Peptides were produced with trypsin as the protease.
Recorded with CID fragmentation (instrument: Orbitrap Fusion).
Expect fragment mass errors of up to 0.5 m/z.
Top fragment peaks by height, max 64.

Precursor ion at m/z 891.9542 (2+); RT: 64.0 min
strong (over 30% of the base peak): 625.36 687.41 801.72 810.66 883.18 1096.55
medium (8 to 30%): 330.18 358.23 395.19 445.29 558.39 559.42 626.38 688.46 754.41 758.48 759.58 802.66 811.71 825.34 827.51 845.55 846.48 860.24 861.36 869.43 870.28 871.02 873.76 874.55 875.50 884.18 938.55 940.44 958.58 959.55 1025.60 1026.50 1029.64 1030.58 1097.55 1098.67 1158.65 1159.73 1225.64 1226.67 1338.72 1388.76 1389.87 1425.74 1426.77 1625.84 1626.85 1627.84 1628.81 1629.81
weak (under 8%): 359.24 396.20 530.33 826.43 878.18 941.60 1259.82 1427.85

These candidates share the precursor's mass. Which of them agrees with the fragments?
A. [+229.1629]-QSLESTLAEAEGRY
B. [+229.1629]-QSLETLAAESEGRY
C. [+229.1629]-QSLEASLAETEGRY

C, sequence [+229.1629]-QSLEASLAETEGRY.

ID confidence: 99%
Fragment ions:
330.18  a1
358.23  b1
359.24  b1 iso1
395.19  y3
396.20  y3 iso1
445.29  b2
530.33  a3
558.39  b3
625.36  y5
626.38  y5 iso1
687.41  b4
688.46  b4 iso1
754.41  y6
758.48  b5
801.72  b13 2+
825.34  y7
826.43  y7 iso1
827.51  b6-H2O
845.55  b6
846.48  b6 iso1
883.18  precursor-H2O 2+
938.55  y8
958.58  b7
959.55  b7 iso1
1025.60  y9
1026.50  y9 iso1
1029.64  b8
1030.58  b8 iso1
1096.55  y10
1097.55  y10 iso1
1158.65  b9
1159.73  b9 iso1
1225.64  y11
1226.67  y11 iso1
1259.82  b10
1338.72  y12
1388.76  b11
1425.74  y13
1426.77  y13 iso1